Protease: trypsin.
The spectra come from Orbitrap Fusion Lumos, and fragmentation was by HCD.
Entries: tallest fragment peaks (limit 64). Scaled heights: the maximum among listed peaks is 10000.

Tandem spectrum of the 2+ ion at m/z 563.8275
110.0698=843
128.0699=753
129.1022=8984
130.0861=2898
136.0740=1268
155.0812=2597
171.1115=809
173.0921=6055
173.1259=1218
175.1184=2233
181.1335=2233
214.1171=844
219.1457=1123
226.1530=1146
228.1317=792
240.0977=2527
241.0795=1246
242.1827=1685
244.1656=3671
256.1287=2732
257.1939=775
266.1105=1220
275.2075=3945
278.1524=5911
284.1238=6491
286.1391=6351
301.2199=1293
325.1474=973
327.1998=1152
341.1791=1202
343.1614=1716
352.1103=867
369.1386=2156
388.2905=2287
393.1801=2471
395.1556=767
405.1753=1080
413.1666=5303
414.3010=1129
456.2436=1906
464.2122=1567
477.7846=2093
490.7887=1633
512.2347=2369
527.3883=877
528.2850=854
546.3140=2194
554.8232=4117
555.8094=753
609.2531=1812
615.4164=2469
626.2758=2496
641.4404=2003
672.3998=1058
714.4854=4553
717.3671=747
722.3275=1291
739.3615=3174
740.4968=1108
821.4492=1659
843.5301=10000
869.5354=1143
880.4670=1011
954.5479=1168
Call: (+26)-EQEVNILKK
Confidence in the match: high
PTMs: an acetaldehyde adduct on the N-terminus
Theoretical neutral mass: 1125.6394 Da
Explained intensity: 52%
Cleavages seen: 6 of 8
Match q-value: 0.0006
Residues the ladder does not order: E1-Q2
Interpreted peaks:
110.0698=843 <unassigned>
128.0699=753 <a1>
129.1022=8984 <y1-H2O>
130.0861=2898 <y1-NH3>
136.0740=1268 <unassigned>
155.0812=2597 <unassigned>
171.1115=809 <unassigned>
173.0921=6055 <unassigned>
173.1259=1218 <unassigned>
175.1184=2233 <unassigned>
181.1335=2233 <unassigned>
214.1171=844 <internal VN>
219.1457=1123 <unassigned>
226.1530=1146 <unassigned>
228.1317=792 <internal NI>
240.0977=2527 <unassigned>
241.0795=1246 <unassigned>
242.1827=1685 <unassigned>
244.1656=3671 <unassigned>
256.1287=2732 <a2>
257.1939=775 <unassigned>
266.1105=1220 <b2-H2O>
275.2075=3945 <y2>
278.1524=5911 <unassigned>
284.1238=6491 <b2>
286.1391=6351 <unassigned>
301.2199=1293 <unassigned>
325.1474=973 <internal EVN-H2O>
327.1998=1152 <internal VNI>
341.1791=1202 <unassigned>
343.1614=1716 <internal EVN>
352.1103=867 <unassigned>
369.1386=2156 <unassigned>
388.2905=2287 <y3>
393.1801=2471 <unassigned>
395.1556=767 <b3-H2O>
405.1753=1080 <unassigned>
413.1666=5303 <b3>
414.3010=1129 <unassigned>
456.2436=1906 <internal EVNI>
464.2122=1567 <unassigned>
477.7846=2093 <y8-NH3^2>
490.7887=1633 <unassigned>
512.2347=2369 <b4>
527.3883=877 <unassigned>
528.2850=854 <unassigned>
546.3140=2194 <unassigned>
554.8232=4117 <parent-H2O^2>
555.8094=753 <unassigned>
609.2531=1812 <b5-NH3>
615.4164=2469 <y5>
626.2758=2496 <b5>
641.4404=2003 <unassigned>
672.3998=1058 <unassigned>
714.4854=4553 <y6>
717.3671=747 <unassigned>
722.3275=1291 <unassigned>
739.3615=3174 <b6>
740.4968=1108 <unassigned>
821.4492=1659 <unassigned>
843.5301=10000 <y7>
869.5354=1143 <unassigned>
880.4670=1011 <unassigned>
954.5479=1168 <unassigned>